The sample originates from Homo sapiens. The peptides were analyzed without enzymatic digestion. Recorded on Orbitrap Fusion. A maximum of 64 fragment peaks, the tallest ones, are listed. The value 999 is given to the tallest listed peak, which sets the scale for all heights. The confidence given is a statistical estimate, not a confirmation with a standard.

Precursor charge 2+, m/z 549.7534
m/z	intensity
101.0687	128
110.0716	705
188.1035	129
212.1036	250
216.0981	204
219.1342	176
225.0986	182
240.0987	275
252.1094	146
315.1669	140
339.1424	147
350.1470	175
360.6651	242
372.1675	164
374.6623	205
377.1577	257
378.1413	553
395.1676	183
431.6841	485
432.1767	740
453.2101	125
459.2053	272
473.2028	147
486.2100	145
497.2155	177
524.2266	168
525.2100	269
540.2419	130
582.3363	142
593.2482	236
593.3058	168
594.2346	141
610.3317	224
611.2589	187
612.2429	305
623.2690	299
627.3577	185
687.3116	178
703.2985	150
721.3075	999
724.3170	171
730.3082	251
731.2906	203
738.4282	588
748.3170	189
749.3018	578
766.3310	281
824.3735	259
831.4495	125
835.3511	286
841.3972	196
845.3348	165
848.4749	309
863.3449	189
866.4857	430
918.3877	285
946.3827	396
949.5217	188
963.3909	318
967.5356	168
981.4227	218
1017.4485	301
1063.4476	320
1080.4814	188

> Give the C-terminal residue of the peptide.
Valine [V].

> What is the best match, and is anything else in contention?
QEHFSHNTV
Certainty: 99%

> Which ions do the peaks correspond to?
imm. H (110.0716) | internal NT-CO (188.1035) | internal NT (216.0981) | y2 (219.1342) | internal SH (225.0986) | b2-H2O (240.0987) | internal HN (252.1094) | y3-H2O (315.1669) | internal SHN (339.1424) | internal HFS (372.1675) | b6-H2O^2 (374.6623) | b3-H2O (377.1577) | b3-NH3 (378.1413) | b3 (395.1676) | b7-H2O^2 (431.6841) | b7-NH3^2 (432.1767) | y4-NH3 (453.2101) | internal FSHN (486.2100) | b4-H2O (524.2266) | b4-NH3 (525.2100) | y5-NH3 (540.2419) | b5-H2O (611.2589) | b5-NH3 (612.2429) | y6-NH3 (687.3116) | b6-H2O (748.3170) | b6-NH3 (749.3018) | b6 (766.3310) | y7-NH3 (824.3735) | y7 (841.3972) | b7-NH3 (863.3449) | b8 (981.4227)
Looks chimeric with: QERPVKQTI, charge 2, m/z 549.82; its peaks: b5 (610.3317) | b6 (738.4282) | b7 (866.4857) | b8 (967.5356)